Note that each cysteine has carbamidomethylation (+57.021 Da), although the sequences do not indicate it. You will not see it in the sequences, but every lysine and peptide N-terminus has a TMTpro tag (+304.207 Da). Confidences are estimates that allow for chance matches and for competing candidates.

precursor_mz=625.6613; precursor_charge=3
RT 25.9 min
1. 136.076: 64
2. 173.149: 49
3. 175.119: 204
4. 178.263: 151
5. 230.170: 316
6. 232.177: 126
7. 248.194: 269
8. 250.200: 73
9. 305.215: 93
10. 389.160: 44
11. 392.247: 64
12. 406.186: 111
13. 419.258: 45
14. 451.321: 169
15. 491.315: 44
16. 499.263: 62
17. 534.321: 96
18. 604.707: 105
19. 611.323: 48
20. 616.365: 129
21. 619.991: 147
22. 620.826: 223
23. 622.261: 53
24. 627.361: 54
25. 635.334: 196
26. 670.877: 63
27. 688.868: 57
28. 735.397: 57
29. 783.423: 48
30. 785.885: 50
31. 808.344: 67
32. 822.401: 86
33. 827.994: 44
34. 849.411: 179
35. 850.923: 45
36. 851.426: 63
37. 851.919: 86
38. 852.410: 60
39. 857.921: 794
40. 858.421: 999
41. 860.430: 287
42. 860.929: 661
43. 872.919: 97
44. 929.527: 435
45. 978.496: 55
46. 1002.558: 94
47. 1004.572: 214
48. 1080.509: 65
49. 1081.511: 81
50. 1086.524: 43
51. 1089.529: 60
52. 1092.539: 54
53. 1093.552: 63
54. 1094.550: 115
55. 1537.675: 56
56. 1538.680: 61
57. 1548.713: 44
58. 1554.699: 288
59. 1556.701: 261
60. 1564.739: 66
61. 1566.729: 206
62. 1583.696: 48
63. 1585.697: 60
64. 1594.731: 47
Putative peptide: NTDKWSECAR (99%)
Chemical formula: C67[13C]14H129N19[15N]4O25S; Monoisotopic mass: 1873.9602 Da; Mass error: +1.0 ppm; Explained intensity: 16%; Bonds covered: 7 of 9; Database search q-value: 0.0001; Observed mass: 1873.962 Da; Residues whose order the peaks leave open: T2-D3, C8-A9
Marked peaks:
1. 136.076: 64 [?]
2. 173.149: 49 [?]
3. 175.119: 204 [y1]
4. 178.263: 151 [?]
5. 230.170: 316 [?]
6. 232.177: 126 [?]
7. 248.194: 269 [?]
8. 250.200: 73 [?]
9. 305.215: 93 [cleaved tag]
10. 389.160: 44 [y3-17]
11. 392.247: 64 [?]
12. 406.186: 111 [y3]
13. 419.258: 45 [b1]
14. 451.321: 169 [?]
15. 491.315: 44 [?]
16. 499.263: 62 [?]
17. 534.321: 96 [b4^2+]
18. 604.707: 105 [?]
19. 611.323: 48 [?]
20. 616.365: 129 [?]
21. 619.991: 147 [precursor-17^3+]
22. 620.826: 223 [y7^2+]
23. 622.261: 53 [y5]
24. 627.361: 54 [b5^2+]
25. 635.334: 196 [b3]
26. 670.877: 63 [b6^2+]
27. 688.868: 57 [?]
28. 735.397: 57 [b7^2+]
29. 783.423: 48 [?]
30. 785.885: 50 [?]
31. 808.344: 67 [y6]
32. 822.401: 86 [?]
33. 827.994: 44 [?]
34. 849.411: 179 [?]
35. 850.923: 45 [?]
36. 851.426: 63 [?]
37. 851.919: 86 [?]
38. 852.410: 60 [?]
39. 857.921: 794 [?]
40. 858.421: 999 [?]
41. 860.430: 287 [?]
42. 860.929: 661 [?]
43. 872.919: 97 [?]
44. 929.527: 435 [?]
45. 978.496: 55 [?]
46. 1002.558: 94 [?]
47. 1004.572: 214 [?]
48. 1080.509: 65 [?]
49. 1081.511: 81 [?]
50. 1086.524: 43 [?]
51. 1089.529: 60 [?]
52. 1092.539: 54 [?]
53. 1093.552: 63 [?]
54. 1094.550: 115 [?]
55. 1537.675: 56 [?]
56. 1538.680: 61 [?]
57. 1548.713: 44 [?]
58. 1554.699: 288 [?]
59. 1556.701: 261 [?]
60. 1564.739: 66 [?]
61. 1566.729: 206 [?]
62. 1583.696: 48 [?]
63. 1585.697: 60 [?]
64. 1594.731: 47 [?]

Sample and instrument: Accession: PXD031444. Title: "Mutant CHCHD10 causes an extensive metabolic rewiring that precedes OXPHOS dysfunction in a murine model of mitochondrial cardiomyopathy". organism=Mus musculus. Recorded for this sample: material: heart. The sample was digested using trypsin. The spectra come from Orbitrap Fusion Lumos, and fragmentation was by HCD.